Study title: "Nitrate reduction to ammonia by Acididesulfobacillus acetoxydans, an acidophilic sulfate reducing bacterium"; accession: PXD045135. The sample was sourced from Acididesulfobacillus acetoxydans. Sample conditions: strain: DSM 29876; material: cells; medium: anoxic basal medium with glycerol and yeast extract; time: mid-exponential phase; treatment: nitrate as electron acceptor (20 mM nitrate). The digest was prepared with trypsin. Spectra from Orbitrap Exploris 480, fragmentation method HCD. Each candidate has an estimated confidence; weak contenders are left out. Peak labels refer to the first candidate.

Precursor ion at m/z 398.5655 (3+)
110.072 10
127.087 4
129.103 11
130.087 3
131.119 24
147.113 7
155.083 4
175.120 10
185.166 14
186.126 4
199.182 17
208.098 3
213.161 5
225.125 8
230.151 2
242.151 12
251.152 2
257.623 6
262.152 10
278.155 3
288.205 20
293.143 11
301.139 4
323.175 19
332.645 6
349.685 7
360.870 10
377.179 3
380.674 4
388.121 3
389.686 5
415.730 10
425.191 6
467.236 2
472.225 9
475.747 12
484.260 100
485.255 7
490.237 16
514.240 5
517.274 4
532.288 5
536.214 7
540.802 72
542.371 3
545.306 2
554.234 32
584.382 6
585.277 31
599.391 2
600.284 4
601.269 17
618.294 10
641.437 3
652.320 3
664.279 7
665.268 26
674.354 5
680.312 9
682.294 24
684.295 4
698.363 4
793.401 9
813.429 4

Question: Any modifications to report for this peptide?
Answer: No reportable modification.

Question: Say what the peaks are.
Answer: 110.072 imm(H) | 175.120 y1 | 199.182 a2 | 288.205 y2 | 323.175 y7^3 | 360.870 y8^3 | 415.730 y6^2 | 475.747 y7-NH3^2 | 484.260 y7^2 | 532.288 y8-NH3^2 | 540.802 y8^2 | 545.306 y4 | 674.354 y5 | 813.429 y6-NH3

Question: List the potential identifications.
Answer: ILHREQEIR
Confidence: confident